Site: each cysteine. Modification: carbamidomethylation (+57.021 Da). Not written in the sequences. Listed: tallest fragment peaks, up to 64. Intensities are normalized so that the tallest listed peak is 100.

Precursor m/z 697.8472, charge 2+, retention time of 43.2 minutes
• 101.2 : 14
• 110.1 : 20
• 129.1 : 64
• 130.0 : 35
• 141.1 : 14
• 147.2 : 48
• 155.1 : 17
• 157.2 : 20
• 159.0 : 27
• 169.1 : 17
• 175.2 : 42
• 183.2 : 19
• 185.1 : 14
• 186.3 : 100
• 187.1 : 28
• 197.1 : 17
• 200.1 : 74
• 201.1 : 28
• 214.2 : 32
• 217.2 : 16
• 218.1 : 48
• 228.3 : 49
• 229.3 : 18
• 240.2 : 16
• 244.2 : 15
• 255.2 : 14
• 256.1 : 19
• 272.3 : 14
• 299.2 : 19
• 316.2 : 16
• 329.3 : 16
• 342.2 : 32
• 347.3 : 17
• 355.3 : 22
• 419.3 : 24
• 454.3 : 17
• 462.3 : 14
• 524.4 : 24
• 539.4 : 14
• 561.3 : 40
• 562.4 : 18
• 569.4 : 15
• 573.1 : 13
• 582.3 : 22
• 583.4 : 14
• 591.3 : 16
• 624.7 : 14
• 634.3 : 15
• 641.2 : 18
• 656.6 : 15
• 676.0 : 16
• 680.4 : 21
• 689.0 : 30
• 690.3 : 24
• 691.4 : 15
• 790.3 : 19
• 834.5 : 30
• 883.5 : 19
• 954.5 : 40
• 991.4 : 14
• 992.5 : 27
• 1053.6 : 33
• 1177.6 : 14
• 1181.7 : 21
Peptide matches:
1) NVQVANADLTEAK plus a sodium ion in place of a proton (+21.982 Da), site not determined [90%]
Annotation:
129.1	y(1)-H2O
147.2	y(1)
186.3	a(2)
197.1	b(2)-NH3
200.1	y(2)-H2O
214.2	b(2)
218.1	y(2)
342.2	b(3)
347.3	y(3)
561.3	y(5)
562.4	y(5) isotope
641.2	y(12)^2+
680.4	b(7)-NH3
689.0	precursor-H2O^2+
834.5	b(8)
883.5	y(8)
954.5	y(9)
1053.6	y(10)
1177.6	b(11)
1181.7	y(11)

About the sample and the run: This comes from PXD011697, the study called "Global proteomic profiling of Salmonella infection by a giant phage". Sample conditions: organism: Salmonella enterica serovar Typhimurium; material: cells; medium: M9CA medium with glucose. enzyme=trypsin. Spectra were acquired on Orbitrap Fusion Lumos. Fragment masses are of low resolution, good to about 0.5 m/z.